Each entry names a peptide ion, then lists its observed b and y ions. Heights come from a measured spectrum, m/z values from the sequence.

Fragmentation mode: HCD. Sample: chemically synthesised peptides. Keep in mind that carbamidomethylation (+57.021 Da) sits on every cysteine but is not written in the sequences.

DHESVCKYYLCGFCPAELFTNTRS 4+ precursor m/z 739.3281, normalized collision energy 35
106.050|0.13 y1
235.088|0.03 b4++
253.093|0.33 b2
262.151|0.04 y2
289.648|0.02 y5++
363.199|0.11 y3
382.136|0.20 b3
419.725|0.03 y7++
469.168|0.09 b4
477.242|0.35 y4
510.216|0.02 b8++
568.236|0.07 b5
568.291|0.06 y10++
578.289|0.85 y5
591.748|0.07 b9++
607.246|0.03 b14+++
648.290|0.10 b10++
725.358|1.00 y6
750.351|0.04 y13++
756.816|0.26 b12++
830.350|0.25 b13++
838.442|0.42 y7
910.365|0.24 b14++
967.484|0.32 y8
1038.521|0.04 y9
1058.932|0.05 b17++
1135.574|0.09 y10
1295.605|0.03 y11

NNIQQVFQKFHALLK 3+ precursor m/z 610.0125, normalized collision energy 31
147.113|0.34 y1
187.144|0.06 y3++
229.093|1.00 b2
260.197|0.29 y2
342.177|0.34 b3
373.281|0.09 y3
444.318|0.19 y4
566.337|0.32 y9++
581.377|0.26 y5
615.872|0.29 y10++
679.901|0.53 y11++
728.445|0.35 y6
743.930|0.76 y12++
800.472|0.85 y13++
856.540|0.19 y7
857.494|0.28 y14++
984.599|0.18 y8
1131.667|0.34 y9
1230.736|0.07 y10

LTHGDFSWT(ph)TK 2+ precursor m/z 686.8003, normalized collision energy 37
147.113|1.00 y1
215.139|0.41 b2
248.160|0.86 y2
352.198|0.59 b3
524.246|0.27 b5
671.315|0.18 b6
758.347|0.44 b7

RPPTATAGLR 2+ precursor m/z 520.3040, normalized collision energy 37
175.119|0.94 y1
254.161|0.05 b2
288.203|0.02 y2
312.677|0.03 b6++
345.224|0.04 y3
348.195|0.03 b7++
376.706|0.07 b8++
393.727|0.25 y8++
416.262|0.06 y4
433.248|0.05 b9++
442.253|0.75 y9++
452.262|0.03 b4
517.309|0.08 y5
523.299|0.05 b5
588.346|0.13 y6
624.346|0.10 b6
689.394|0.16 y7
695.383|0.10 b7
752.405|0.46 b8
786.447|0.50 y8
865.489|0.22 b9
883.500|1.00 y9

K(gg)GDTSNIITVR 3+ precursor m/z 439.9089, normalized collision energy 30
175.119|0.18 y1
188.121|0.01 y3++
244.663|0.04 y4++
274.187|0.08 y2
300.167|0.02 b2
302.140|0.01 b5++
359.162|0.01 b6++
375.235|0.91 y3
415.194|0.05 b3
488.319|1.00 y4
516.241|0.11 b4
601.403|0.14 y5
603.273|0.14 b5
715.446|0.05 y6
717.316|0.47 b6
830.400|0.14 b7

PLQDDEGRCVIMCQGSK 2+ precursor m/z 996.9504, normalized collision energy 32
211.144|0.12 b2
234.145|0.14 y2
291.166|0.47 y3
339.203|0.37 b3
419.225|0.31 y4
454.230|0.12 b4
569.257|0.10 b5
579.255|0.59 y5
585.764|0.27 b10++
642.306|0.14 b11++
710.296|1.00 y6
712.826|0.16 y12++
770.339|0.49 y13++
823.380|0.27 y7
891.882|0.65 y15++
923.898|0.09 b16++
948.424|0.42 y16++
1170.521|0.27 b10
1283.605|0.58 b11
1295.602|0.17 y11
1414.645|0.50 b12
1424.644|0.11 y12

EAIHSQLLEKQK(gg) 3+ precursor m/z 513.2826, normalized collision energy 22
201.087|0.05 b2
259.158|0.01 y3++
261.156|0.10 y1
323.680|0.06 y4++
333.664|0.05 b6++
380.222|0.17 y5++
389.214|0.05 y2
390.206|0.20 b7++
436.764|0.04 y6++
446.748|0.15 b8++
451.230|0.03 b4
511.269|0.03 b9++
517.309|0.24 y3
544.309|0.04 y8++
612.838|0.13 y9++
639.346|0.10 b11++
646.352|1.00 y4
666.321|0.18 b6
669.380|0.15 y10++
704.899|0.05 y11++
759.436|0.34 y5
779.405|0.47 b7
872.520|0.05 y6
892.489|0.05 b8
1021.531|0.02 b9

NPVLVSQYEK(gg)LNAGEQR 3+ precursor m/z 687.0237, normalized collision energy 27
175.119|0.07 y1
212.103|0.24 b2
303.178|0.18 y2
311.171|0.53 b3
424.255|0.29 b4
432.220|0.07 y3
489.242|0.51 y4
515.275|0.15 y8++
523.324|0.18 b5
560.279|0.44 y5
579.797|0.09 y9++
610.356|0.04 b6
636.833|0.04 b10++
661.328|0.19 y10++
674.322|1.00 y6
693.375|0.03 b11++
725.358|0.09 y11++
738.414|0.06 b7
768.874|0.67 y12++
787.406|0.69 y7
818.408|0.60 y13++
874.950|0.54 y14++
901.478|0.08 b8
924.484|0.18 y15++
973.010|0.04 y16++
1029.544|0.29 y8
1030.520|0.16 b9
1158.586|0.21 y9
1272.658|0.02 b10
1321.650|0.17 y10
1536.740|0.06 y12

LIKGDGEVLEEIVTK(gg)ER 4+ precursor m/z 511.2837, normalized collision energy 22
175.119|0.04 y1
227.175|0.28 b2
273.653|0.03 y3++
304.162|0.18 y2
324.177|0.25 y4++
357.195|0.26 b7++
373.711|0.22 y5++
406.729|0.22 b8++
410.894|0.29 y9+++
430.253|0.07 y6++
443.917|0.21 y10+++
463.271|0.10 b9++
494.775|0.11 y7++
505.939|0.05 y12+++
527.793|0.16 b10++
546.299|0.25 y3
559.296|0.47 y8++
584.340|0.12 b6
592.314|0.54 b11++
605.986|0.23 y15+++
615.838|0.97 y9++
643.681|0.18 y16+++
647.347|1.00 y4
648.856|0.18 b12++
665.372|0.26 y10++
698.390|0.04 b13++
713.383|0.77 b7
746.416|0.50 y5
812.451|0.51 b8
859.500|0.12 y6
925.535|0.07 b9
988.542|0.07 y7
1054.578|0.03 b10
1117.585|0.02 y8
1183.620|0.15 b11

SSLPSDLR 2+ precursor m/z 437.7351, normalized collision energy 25
175.071|0.07 b2
288.155|0.02 b3
288.203|0.14 y2
294.161|0.42 y5++
350.703|0.15 y6++
490.262|0.05 y4
587.315|1.00 y5
700.399|0.08 y6